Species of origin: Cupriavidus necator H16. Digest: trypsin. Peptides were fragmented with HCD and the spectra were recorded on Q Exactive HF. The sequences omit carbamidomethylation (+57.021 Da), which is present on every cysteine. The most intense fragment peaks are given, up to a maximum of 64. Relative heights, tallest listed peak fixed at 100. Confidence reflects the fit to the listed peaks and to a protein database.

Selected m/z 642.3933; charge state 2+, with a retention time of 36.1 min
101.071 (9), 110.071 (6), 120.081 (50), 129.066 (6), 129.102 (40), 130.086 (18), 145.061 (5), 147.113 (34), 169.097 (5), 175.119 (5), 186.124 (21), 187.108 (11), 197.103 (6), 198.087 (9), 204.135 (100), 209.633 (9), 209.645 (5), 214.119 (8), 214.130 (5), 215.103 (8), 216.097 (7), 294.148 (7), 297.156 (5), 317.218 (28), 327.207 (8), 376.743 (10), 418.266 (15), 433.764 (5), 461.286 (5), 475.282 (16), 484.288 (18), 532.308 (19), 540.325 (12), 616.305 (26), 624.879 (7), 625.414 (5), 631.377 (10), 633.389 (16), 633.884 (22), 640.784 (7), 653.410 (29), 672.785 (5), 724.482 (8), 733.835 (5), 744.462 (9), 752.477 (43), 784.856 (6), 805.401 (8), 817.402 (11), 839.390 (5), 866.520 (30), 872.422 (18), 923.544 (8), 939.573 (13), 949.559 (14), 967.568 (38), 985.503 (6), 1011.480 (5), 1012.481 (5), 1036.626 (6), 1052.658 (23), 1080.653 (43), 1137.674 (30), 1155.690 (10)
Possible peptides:
#1 GRLNVLVNTLGK	99%
Chemical formula: C56H102N18O16 | Calculated monoisotopic mass: 1282.7721 Da | Mass error: -0.1 ppm | Share of listed intensity explained: 74% | Protein's organism: Cupriavidus necator
Explained peaks:
204.14 y2
752.48 b7
1080.65 b10
129.10 y1-H2O
967.57 b9
147.11 y1
1137.67 b11
866.52 b8
653.41 b6
317.22 y3
1052.66 a10
633.88 precursor-NH3²⁺
186.12 y2-H2O
532.31 y5
484.29 b9²⁺
130.09 y1-NH3
633.39 precursor-H2O²⁺
475.28 b9-H2O²⁺
418.27 y4
949.56 b9-H2O
939.57 a9
540.33 b5
187.11 y2-NH3
376.74 b7²⁺
631.38 y6
744.46 y7
198.09 internal NT-H2O
214.12 internal NV
327.21 b6²⁺
724.48 a7
216.10 internal NT
197.10 b2-NH3
433.76 b8²⁺
214.13 b2
625.41 a6